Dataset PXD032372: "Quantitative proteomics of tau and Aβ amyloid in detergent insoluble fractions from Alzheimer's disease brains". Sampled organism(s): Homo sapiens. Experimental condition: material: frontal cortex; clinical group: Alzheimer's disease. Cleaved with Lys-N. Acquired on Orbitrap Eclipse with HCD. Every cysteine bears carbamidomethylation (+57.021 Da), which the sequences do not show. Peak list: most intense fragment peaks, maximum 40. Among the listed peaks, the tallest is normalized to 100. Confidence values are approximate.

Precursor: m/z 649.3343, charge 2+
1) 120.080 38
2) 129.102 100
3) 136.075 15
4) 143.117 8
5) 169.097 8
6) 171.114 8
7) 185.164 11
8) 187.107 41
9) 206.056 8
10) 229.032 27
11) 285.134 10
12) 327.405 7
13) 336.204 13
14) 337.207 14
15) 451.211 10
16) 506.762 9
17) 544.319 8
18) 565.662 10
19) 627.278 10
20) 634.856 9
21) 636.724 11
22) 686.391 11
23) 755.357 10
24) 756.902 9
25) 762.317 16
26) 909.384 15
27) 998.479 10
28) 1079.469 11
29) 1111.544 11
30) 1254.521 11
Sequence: KELTAPDENIPA
Match confidence: 0.90
Modifications: none | Molecular formula: C56H92N14O21 | Monoisotopic mass: 1296.6561 Da | Share of listed intensity explained: 17% | Backbone bonds with an ion: 3 of 11 | Protein: DNA topoisomerase 1 (TOP1, P11387) | Location: 603-614 | Protein's organism: Homo sapiens | Residues the ladder does not order: K1-A5, P6-N9, P11-A12
Assignments: 169.097 y2-H2O | 187.107 y2 | 755.357 y7 | 998.479 b9 | 1111.544 b10